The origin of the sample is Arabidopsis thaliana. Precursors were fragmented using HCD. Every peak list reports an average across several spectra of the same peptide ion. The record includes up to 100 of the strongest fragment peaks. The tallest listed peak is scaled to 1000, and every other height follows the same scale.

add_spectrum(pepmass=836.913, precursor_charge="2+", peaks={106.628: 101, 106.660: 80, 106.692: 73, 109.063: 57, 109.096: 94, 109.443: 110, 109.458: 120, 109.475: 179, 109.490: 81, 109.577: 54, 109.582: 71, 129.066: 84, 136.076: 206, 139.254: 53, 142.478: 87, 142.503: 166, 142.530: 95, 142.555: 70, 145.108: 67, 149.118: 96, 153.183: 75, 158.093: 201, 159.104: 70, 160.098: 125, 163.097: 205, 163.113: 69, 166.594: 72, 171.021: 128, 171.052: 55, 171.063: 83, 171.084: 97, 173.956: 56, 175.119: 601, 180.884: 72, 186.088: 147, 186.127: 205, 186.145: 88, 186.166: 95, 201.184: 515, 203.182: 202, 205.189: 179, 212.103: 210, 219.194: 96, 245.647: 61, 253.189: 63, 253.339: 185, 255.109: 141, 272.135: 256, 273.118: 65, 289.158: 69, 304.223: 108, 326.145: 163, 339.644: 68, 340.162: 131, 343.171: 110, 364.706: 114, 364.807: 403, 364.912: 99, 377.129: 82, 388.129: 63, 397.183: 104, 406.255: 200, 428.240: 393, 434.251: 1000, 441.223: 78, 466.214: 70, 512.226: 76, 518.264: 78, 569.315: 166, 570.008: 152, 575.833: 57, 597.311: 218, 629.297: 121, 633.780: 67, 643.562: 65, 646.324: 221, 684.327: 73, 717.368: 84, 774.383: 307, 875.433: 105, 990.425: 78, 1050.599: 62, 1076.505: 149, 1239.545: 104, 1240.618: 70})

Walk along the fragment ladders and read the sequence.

The precursor has m/z 836.913 and charge 2+, which gives a neutral mass of 1671.811 Da.

y series, reading in from the C-terminus, initial value water plus a proton (19.018):
y1 175.119: +156.101 = R
y2 289.158: +114.039 = N
y? 518.264: +229.106 = a gap consistent with Q + T
y? 646.324: +128.060 = a gap consistent with Q, or A + G
y? 717.368: +71.044 = A
y? 774.383: +57.015 = G
y? 875.433: +101.050 = T
y? 1076.505: +201.072 = a gap consistent with N + S
Intact peptide (MH+) less the final y ion: 596.31 = a gap consistent with E + Y, after taking off the terminal +304.21

b series, N-terminal end first, starting from the mass of a proton (1.007):
b1 434.251: +433.244 = E with the terminal +304.21
b2 597.311: +163.060 = Y
b3 684.327: +87.016 = S

Between the cleavages of b 684.327 and y 875.433, by the precursor mass: 114.07 = N

Partial sequence: (itraq8)-EYSNTGA<gap 128.060><gap 229.106>NR.

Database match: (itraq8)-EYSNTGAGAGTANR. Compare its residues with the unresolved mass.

- GA: calculated 128.059, observed 128.060
- GTA: calculated 229.106, observed 229.106
Peptide mass: 1671.812 Da (calculated).

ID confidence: 99%
Fragment matches:
| m/z | ion |
|---|---|
| 175.119 | y(1) +R |
| 289.158 | y(2) +N |
| 518.264 | y(5) +GTA |
| 646.324 | y(7) +GA |
| 717.368 | y(8) +A |
| 774.383 | y(9) +G |
| 875.433 | y(10) +T |
| 1076.505 | y(12) +SN |
| 1239.545 | y(13) +Y |
| 434.251 | b(1) +(itraq8)-E |
| 597.311 | b(2) +Y |
| 684.327 | b(3) +S |
| 158.093 | y(1)-NH3 |
| 272.135 | y(2)-NH3 |
| 343.171 | y(3)-NH3 |
| 629.297 | y(7)-NH3 |
| 406.255 | a(1) |
| 569.315 | a(2) |
| 186.088 | internal GAG |
| 255.109 | internal NTG-H2O |
| 273.118 | internal NTG |
| 136.076 | imm Y |